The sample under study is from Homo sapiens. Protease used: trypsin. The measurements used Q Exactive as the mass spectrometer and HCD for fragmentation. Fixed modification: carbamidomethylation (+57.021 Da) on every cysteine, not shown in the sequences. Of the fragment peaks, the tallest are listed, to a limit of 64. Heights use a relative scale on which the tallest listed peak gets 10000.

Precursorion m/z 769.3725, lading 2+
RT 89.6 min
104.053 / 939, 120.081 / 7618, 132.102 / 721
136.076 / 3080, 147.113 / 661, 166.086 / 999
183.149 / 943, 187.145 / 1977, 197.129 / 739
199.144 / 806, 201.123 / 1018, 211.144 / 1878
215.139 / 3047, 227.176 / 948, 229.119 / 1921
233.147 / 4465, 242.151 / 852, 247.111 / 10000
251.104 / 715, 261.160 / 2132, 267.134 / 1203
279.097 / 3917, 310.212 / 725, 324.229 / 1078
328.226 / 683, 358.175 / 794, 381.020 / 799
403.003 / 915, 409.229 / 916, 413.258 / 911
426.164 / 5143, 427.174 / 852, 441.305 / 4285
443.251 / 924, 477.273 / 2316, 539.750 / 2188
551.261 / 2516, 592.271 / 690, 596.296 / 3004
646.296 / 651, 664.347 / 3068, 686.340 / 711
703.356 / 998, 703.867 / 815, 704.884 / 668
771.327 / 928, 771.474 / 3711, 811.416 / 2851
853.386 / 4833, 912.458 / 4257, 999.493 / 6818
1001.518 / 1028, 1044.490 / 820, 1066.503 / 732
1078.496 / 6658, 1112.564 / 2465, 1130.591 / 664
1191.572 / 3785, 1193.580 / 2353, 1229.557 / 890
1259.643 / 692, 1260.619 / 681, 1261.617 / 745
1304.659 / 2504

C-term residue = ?
Arginine [R].

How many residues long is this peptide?
The peptide has 13 residues.

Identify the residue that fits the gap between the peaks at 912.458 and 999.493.
The peaks are 87.035 apart, matching serine (S) with residue mass 87.032.

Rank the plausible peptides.
YDFLSTFITSGMR
Conf.: 99%

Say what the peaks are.
imm F at 120.081; y9 at 999.493; b3 at 426.164; y8 at 912.458; b2 at 279.097; imm Y at 136.076; y6 at 664.347; y7 at 811.416; y5 at 551.261; y10 at 1112.564; imm M at 104.053; a2 at 251.104; y11 at 1259.643

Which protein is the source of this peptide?
Phospholipid transfer protein (PLTP, P55058), residues 165 to 177.

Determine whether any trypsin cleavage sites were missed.
No, none.

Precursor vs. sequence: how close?
Computed m/z 769.3714, giving +1.4 ppm error.